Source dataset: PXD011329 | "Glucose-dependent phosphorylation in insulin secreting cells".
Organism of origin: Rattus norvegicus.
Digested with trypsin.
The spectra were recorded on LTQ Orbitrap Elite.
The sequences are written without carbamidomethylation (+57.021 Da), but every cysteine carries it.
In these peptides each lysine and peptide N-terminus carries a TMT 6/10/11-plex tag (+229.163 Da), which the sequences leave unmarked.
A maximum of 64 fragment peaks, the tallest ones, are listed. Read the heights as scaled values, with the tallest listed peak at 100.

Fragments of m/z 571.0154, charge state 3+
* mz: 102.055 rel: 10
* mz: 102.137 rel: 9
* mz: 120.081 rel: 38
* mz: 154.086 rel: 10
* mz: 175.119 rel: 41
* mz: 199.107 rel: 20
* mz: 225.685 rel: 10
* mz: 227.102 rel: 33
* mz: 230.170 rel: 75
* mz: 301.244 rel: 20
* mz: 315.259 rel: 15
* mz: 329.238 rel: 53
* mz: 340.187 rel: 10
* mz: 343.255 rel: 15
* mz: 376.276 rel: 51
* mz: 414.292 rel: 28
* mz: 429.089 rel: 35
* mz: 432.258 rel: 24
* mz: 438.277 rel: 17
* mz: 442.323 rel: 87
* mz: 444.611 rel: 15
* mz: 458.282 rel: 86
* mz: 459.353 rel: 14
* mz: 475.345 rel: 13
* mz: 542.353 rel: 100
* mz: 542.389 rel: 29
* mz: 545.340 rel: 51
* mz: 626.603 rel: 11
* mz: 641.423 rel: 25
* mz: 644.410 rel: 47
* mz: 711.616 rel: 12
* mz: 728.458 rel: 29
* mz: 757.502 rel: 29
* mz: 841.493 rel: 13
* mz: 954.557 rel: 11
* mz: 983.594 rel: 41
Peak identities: b3 at 542.353 | cleaved tag at 230.170 | y5 at 545.340 | y6 at 644.410 | y1 at 175.119 | y9 at 983.594 | int. PE at 227.102 | y7 at 757.502 | b5 at 728.458 | b2 at 414.292 | b4 at 641.423 | y4 at 432.258 | int. PE-CO at 199.107 | b1 at 343.255 | a1 at 315.259 | b7 at 954.557 | int. PEL at 340.187 | immonium E at 102.055
Best candidate: LAQVSPELVLASVR
Posterior probability: 0.99
Alternatives: -
Elemental formula: C74[13C]4H136N19[15N]O22
Theoretical neutral mass: 1710.0243 Da
Error: +0.1 ppm
Matched intensity: 54%
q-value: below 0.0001
Precursor neutral mass: 1710.024 Da